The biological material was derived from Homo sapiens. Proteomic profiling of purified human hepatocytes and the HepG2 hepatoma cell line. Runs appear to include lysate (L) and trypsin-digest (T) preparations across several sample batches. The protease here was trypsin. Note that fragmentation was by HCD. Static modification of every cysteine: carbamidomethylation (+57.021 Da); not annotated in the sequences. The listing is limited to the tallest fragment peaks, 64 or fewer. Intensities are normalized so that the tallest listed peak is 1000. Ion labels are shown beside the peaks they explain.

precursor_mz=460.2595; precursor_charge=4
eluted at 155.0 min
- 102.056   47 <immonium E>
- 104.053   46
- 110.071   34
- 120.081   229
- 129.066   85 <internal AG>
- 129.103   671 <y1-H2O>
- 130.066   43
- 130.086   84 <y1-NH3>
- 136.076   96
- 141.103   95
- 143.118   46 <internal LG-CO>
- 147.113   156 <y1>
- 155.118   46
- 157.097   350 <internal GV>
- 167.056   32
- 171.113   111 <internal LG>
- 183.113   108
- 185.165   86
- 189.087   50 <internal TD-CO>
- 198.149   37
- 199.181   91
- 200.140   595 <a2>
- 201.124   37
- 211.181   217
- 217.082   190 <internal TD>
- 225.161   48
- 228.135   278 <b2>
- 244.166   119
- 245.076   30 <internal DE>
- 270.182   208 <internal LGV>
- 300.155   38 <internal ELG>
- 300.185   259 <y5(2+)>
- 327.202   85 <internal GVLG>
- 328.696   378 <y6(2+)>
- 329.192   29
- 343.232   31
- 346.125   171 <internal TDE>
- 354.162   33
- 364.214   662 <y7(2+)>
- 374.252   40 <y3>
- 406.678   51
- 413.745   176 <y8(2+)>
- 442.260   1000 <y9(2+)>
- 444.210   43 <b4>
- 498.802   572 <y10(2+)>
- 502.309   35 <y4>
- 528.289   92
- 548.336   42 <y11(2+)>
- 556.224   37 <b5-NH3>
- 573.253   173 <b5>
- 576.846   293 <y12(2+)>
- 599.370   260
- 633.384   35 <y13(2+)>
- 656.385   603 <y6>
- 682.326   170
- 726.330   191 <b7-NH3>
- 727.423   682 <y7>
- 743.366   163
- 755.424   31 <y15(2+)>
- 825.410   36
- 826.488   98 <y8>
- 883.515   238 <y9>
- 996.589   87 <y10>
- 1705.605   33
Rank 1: NITDELGVLGVAGPQARK - 99%
Modifications: none
Molecular formula: C79H136N24O26
Calculated mass: 1837.0058 Da
From protein: Dimethylglycine dehydrogenase, mitochondrial (DMGDH, Q9UI17)
Position in protein: 622-639
Residues the ladder does not order: N1-I2, A16-R17